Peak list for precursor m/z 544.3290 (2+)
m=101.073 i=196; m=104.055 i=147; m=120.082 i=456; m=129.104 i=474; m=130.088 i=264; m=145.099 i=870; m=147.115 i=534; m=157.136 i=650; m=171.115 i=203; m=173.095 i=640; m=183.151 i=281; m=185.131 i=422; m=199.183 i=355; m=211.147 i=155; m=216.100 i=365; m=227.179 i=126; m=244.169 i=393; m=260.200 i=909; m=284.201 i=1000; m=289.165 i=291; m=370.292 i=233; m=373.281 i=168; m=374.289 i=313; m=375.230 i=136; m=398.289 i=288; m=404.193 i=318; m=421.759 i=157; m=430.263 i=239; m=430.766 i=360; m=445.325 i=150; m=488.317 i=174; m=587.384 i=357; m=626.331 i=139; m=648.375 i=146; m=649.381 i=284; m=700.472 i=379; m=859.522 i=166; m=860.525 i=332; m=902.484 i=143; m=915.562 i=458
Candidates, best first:
1. TASQIVLDLK (prob. 0.99)
PTMs: none | Elemental formula: C48H86N12O16 | Calculated mass: 1086.6285 Da | Precursor mass error: +13.8 ppm | Intensity explained: 39% | Cleavages seen: 7 of 9 | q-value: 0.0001 | Precursor neutral mass: 1086.643 Da
Assigned peaks: 147.115 (y1) | 260.200 (y2) | 375.230 (y3) | 488.317 (y4) | 587.384 (y5) | 700.472 (y6) | 915.562 (y8) | 173.095 (b2) | 129.104 (y1-H2O) | 130.088 (y1-NH3) | 145.099 (a2) | 101.073 (immonium Q)

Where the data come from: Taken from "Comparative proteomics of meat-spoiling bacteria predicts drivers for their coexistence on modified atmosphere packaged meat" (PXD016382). Sample details: material: bacterial cells; medium: meat simulation medium; time: exponential growth phase. The peptides result from digestion with trypsin. Setup: Q Exactive HF-X, HCD.